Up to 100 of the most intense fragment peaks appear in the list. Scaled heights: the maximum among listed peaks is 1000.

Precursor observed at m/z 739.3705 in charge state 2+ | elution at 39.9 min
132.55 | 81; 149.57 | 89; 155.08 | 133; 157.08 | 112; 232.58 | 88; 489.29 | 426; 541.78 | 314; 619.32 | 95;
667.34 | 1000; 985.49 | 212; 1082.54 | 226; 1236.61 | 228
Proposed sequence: SGPPGPPGGPGMPPGGR(+6) (high, 90%)
Modified residues: a heavy SILAC label on R17; Chemical formula: C57[13C]6H98N20O19S; Monoisotopic mass: 1476.7239 Da; Error: +1.7 ppm; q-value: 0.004; Source protein: Far upstream element-binding protein 2 (KHSRP, Q92945); Position in protein: 395-411; Precursor neutral mass: 1476.726 Da
Explained peaks:
155.08	internal GP
489.29	y5
541.78	y12 2+
667.34	y15 2+
985.49	y11
1082.54	y12
1236.61	y14

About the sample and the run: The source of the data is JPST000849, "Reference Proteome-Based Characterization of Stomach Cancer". Derived from Homo sapiens. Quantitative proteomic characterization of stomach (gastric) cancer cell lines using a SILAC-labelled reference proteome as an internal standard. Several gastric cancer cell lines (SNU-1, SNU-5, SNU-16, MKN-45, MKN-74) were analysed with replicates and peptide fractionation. Sample conditions: strain: SNU-16; material: cells; health: stomach cancer; fraction: fraction 6. The proteins underwent trypsin digestion. Acquisition: HCD on Q Exactive.